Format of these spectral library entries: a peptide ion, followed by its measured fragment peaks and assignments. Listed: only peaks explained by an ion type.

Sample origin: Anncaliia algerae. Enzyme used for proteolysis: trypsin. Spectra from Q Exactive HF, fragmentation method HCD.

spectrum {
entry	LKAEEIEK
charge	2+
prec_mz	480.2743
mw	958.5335
m/z=846.449, I=5 <y7> | m/z=813.427, I=1 <b7> | m/z=718.360, I=35 <y6> | m/z=700.348, I=2 <y6-H2O> | m/z=647.316, I=6 <y5> | m/z=571.308, I=3 <b5> | m/z=553.295, I=1 <b5-H2O> | m/z=518.281, I=4 <y4> | m/z=500.272, I=1 <y4-H2O> | m/z=443.215, I=3 <int. AEEI>
m/z=423.731, I=10 <y7 2+> | m/z=415.218, I=9 <y7-NH3 2+> | m/z=389.238, I=5 <y3> | m/z=372.179, I=1 <int. EEI> | m/z=330.129, I=10 <int. AEE> | m/z=313.224, I=1 <b3> | m/z=276.156, I=8 <y2> | m/z=258.145, I=7 <y2-H2O> | m/z=242.185, I=4 <b2> | m/z=225.159, I=3 <b2-NH3>
m/z=213.123, I=1 <b4-NH3 2+> | m/z=147.113, I=9 <y1> | m/z=130.086, I=6 <y1-NH3> | m/z=129.102, I=100 <y1-H2O> | m/z=102.055, I=2 <Imm-E> | m/z=101.107, I=1 <Imm-K>
}
P(correct): 99%

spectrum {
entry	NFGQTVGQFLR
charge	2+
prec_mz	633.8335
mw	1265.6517
m/z=1005.548, I=74 <y9> | m/z=948.515, I=18 <y8> | m/z=820.462, I=67 <y7> | m/z=719.420, I=39 <y6> | m/z=620.351, I=53 <y5> | m/z=435.268, I=15 <y3> | m/z=418.238, I=12 <y3-NH3> | m/z=319.139, I=16 <b3> | m/z=288.206, I=13 <y2> | m/z=262.119, I=42 <b2>
m/z=245.095, I=12 <b2-NH3> | m/z=234.124, I=100 <a2> | m/z=175.120, I=32 <y1> | m/z=120.081, I=79 <Imm-F>
}
P(correct): 99%